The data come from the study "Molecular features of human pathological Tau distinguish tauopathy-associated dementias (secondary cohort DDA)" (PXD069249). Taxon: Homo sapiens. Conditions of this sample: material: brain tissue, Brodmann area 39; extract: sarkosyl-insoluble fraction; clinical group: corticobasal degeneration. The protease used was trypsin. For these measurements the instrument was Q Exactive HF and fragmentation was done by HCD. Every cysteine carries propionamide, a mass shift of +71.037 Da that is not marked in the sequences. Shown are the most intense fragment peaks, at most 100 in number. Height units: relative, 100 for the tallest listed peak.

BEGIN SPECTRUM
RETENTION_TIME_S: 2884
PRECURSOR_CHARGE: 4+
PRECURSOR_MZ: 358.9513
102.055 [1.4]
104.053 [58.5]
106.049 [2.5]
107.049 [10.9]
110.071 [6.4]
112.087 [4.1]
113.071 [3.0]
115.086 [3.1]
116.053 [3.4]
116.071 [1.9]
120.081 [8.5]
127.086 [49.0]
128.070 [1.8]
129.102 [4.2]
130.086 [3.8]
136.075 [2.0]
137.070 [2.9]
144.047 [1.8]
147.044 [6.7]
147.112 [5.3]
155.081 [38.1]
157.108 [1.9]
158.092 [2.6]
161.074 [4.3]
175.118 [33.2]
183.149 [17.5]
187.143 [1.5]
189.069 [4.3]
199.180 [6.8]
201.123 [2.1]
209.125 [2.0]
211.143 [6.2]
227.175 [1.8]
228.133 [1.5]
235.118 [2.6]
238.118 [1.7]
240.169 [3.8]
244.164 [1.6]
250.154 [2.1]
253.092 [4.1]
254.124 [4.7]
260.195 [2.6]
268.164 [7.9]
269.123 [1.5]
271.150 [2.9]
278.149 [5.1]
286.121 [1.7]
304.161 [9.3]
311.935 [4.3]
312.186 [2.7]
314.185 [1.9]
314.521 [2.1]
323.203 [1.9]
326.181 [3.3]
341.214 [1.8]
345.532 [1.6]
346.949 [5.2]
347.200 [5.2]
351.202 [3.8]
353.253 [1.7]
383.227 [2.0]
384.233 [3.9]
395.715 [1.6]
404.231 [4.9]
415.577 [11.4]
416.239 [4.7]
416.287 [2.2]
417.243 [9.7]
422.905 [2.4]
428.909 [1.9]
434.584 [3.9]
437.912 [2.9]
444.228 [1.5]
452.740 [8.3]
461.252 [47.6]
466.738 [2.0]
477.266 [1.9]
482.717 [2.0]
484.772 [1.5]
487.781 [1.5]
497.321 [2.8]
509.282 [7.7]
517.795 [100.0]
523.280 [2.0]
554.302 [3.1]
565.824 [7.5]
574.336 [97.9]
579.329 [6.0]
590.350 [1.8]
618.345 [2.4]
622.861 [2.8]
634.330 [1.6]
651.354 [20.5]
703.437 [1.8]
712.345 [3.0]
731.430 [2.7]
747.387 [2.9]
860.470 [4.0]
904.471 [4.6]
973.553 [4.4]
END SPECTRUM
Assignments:
175.118  y1 +R
304.161  y2 +E
417.243  y3 +L
209.125  y3(2+)
554.302  y4 +H
651.354  y5 +P
326.181  y5(2+)
404.231  y6(2+) +R
461.252  y7(2+) +N
517.795  y8(2+) +I
345.532  y8(3+)
574.336  y9(2+) +L
383.227  y9(3+)
622.861  y10(2+) +P
415.577  y10(3+)
311.935  y10(4+)
434.584  y11(3+) +G
189.069  b2 +MG
286.121  b3 +P
157.108  y1-18
158.092  y1-17
634.330  y5-17
395.715  y6-17(2+)
904.471  y7-17
452.740  y7-17(2+)
509.282  y8-17(2+)
565.824  y9-17(2+)
161.074  a2
127.086  int. GP-28
155.081  int. GP
183.149  int. PL-28
199.180  int. LI-28
211.143  int. PL
227.175  int. LI
228.133  int. IN
235.118  int. PH
268.164  int. GPL
271.150  int. NR
341.214  int. LIN
384.233  int. INR
497.321  int. LINR
102.055  imm E
104.053  imm M
110.071  imm H
112.087  imm R-17
312.186  y10(4+) isotope
Top hit: MGPLINRPHLER - 99%
Mods: none | Elemental formula: C62H105N21O16S | Bond coverage: 11 of 11 | From protein: 4-trimethylaminobutyraldehyde dehydrogenase (ALDH9A1, P49189) | Position in protein: 327-338 | Taxon: Homo sapiens | Observed mass: 1431.776 Da